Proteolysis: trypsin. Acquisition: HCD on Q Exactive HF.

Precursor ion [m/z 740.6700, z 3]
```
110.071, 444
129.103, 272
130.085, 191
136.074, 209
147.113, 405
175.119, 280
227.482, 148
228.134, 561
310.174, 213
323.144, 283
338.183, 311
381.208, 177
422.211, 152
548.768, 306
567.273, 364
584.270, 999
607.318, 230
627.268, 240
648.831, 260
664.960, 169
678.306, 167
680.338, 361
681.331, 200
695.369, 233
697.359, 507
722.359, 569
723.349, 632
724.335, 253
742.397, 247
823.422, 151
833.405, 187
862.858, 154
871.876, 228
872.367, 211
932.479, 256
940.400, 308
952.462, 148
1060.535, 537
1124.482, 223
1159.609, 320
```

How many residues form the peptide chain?
The peptide is 20 residues long.

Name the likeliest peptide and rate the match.
  LNLHEEEGSN[Deamidated]GSEQKGEAYK | good

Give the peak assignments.
110.071 [immonium H] | 129.103 [y1-H2O] | 130.085 [y1-NH3] | 136.074 [immonium Y] | 147.113 [y1] | 228.134 [b2] | 310.174 [y2] | 381.208 [y3] | 548.768 [y10²⁺] | 567.273 [y5] | 607.318 [b5] | 627.268 [y17³⁺] | 664.960 [y18³⁺] | 678.306 [y13²⁺] | 695.369 [y6] | 823.422 [y7] | 862.858 [y16-H2O²⁺] | 871.876 [y16²⁺] | 940.400 [y17²⁺] | 952.462 [y8] | 1124.482 [b10]